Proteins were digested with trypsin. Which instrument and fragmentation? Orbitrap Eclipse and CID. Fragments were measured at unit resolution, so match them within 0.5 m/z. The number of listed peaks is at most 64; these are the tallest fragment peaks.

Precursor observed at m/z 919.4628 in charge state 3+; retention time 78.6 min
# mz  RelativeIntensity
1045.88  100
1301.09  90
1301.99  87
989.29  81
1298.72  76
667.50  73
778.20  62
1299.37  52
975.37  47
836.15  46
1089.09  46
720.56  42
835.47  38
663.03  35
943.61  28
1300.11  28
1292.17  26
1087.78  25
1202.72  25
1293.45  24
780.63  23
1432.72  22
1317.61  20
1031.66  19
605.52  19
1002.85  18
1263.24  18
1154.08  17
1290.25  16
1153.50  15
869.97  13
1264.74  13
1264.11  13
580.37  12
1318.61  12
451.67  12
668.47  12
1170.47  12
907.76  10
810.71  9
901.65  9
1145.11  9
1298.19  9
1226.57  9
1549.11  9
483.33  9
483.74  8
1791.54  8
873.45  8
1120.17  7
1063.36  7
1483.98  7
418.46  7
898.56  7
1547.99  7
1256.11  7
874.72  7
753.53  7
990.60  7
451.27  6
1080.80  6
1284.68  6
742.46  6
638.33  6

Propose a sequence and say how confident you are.
[TMTpro]-LK[TMTpro]DEDDDDDC[Carbamidomethyl]FISEK[TMTpro]
How sure: near certain

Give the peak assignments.
418.46 b1, 451.27 y1, 483.33 b3^2, 580.37 y2, 605.52 b5^2, 663.03 b6^2, 667.50 y3, 668.47 y3 13C, 720.56 b7^2, 778.20 b8^2, 780.63 y4, 835.47 b9^2, 989.29 b11^2, 1045.88 b12^2, 1087.78 y6, 1089.09 b13^2, 1153.50 b14^2, 1170.47 y14^2, 1202.72 y7, 1317.61 y8, 1318.61 y8 13C, 1432.72 y9

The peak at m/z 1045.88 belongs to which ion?
At m/z 1045.88 the ion is b12^2, which denotes the first 12 residues (LKDEDDDDDCFI), charge 2+.

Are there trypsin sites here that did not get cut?
The chain stayed uncut after K2, which makes 1.